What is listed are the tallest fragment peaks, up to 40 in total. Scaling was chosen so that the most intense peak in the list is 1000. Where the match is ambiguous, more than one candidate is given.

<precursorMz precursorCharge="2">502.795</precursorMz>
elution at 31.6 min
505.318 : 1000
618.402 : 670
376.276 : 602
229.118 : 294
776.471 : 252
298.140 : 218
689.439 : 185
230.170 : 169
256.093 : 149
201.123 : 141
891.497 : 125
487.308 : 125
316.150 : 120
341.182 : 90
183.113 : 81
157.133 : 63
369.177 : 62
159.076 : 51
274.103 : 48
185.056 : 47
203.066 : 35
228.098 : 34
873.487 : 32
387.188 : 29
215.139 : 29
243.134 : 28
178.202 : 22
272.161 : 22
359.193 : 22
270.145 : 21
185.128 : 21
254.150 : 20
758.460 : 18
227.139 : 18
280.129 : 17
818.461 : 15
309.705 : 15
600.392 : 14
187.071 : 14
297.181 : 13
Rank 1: LDSALEK[+229.1629] (almost certain)
Modified residues: a TMT 6/10/11-plex tag on K7 | Bonds covered: 6 of 6 | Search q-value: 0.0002 | Protein: Mitochondrial inner membrane m-AAA protease component AFG3L2 (Afg3l2, Q8JZQ2) | Location: 495-501 | Organism: Mus musculus | Residues whose order the peaks leave open: none
Peak annotations: int. AL-CO (157.133), int. SA (159.076), int. DS-H2O (185.056), int. AL (185.128), a(2) (201.123), int. DS (203.066), int. LE-CO (215.139), b(2) (229.118), whole tag (230.170), int. LE (243.134), int. SAL-H2O (254.150), int. DSA-H2O (256.093), int. SAL (272.161), int. DSA (274.103), b(3)-H2O (298.140), b(3) (316.150), a(4) (359.193), b(4)-H2O (369.177), y(1) (376.276), b(4) (387.188), y(2)-H2O (487.308), y(2) (505.318), y(3)-H2O (600.392), y(3) (618.402), y(4) (689.439), y(5)-H2O (758.460), y(5) (776.471), y(6)-H2O (873.487), y(6) (891.497)

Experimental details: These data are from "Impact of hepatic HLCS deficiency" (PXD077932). Species of origin: Mus musculus. Conditions of this sample: run type: fraction series; material: liver; genotype: Hlcs floxed; time: 24 h fasted; tmt mix: eGFP-injected control and iCre-injected Hlcs liver knockout; fraction: 10. The sample was digested using trypsin. Spectra from Orbitrap Fusion Lumos, fragmentation method HCD.